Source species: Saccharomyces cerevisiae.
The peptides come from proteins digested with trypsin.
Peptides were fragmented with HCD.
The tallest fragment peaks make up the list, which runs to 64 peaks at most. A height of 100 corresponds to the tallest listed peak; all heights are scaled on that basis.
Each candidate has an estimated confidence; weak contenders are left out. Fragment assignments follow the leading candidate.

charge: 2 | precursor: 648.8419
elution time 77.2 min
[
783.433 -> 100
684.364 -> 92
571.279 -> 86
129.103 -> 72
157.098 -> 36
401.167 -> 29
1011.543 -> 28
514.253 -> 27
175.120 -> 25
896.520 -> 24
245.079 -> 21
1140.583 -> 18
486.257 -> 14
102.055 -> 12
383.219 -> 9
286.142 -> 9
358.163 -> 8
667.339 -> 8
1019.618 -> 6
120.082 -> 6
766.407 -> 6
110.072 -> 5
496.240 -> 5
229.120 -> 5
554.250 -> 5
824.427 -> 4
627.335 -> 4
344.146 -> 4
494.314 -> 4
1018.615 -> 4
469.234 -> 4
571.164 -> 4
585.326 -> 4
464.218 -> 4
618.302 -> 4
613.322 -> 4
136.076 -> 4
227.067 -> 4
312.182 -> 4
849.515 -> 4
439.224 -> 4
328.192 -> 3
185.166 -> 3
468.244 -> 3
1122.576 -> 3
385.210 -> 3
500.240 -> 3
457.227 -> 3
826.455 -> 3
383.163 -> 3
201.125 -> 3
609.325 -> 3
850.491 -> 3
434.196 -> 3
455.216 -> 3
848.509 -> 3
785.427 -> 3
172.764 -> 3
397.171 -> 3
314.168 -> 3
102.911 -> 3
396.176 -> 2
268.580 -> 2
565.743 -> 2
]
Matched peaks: y1 +R (175.12), y2 +H (312.18), y3 +A (383.22), y5 +GM (571.28), y6 +L (684.36), y8 +IV (896.52), y9 +D (1011.54), y10 +E (1140.58), b2 +GV (157.10), b3 +E (286.14), b4 +D (401.17), b5 +I (514.25), b6 +V (613.32), b8 +LG (783.43), b11 +MAH (1122.58), y5-NH3 (554.25), y6-NH3 (667.34), y7-NH3 (766.41), b4-H2O (383.16), b5-H2O (496.24), a2 (129.10), a5 (486.26), a6 (585.33), int VE-CO (201.13), int ED-H2O (227.07), int VE (229.12), int ED (245.08), int VED (344.15), int EDI (358.16), immonium E (102.06), immonium H (110.07)
Assignment: GVEDIVLGMAHR
Probability correct: 0.99
Modifications: none; Theoretical neutral mass: 1295.6656 Da; Backbone bonds with an ion: 10 of 11; Precursor neutral mass: 1295.669 Da; Peptide ends: one end was not made by the enzyme; Stretches of unproven order: G1-V2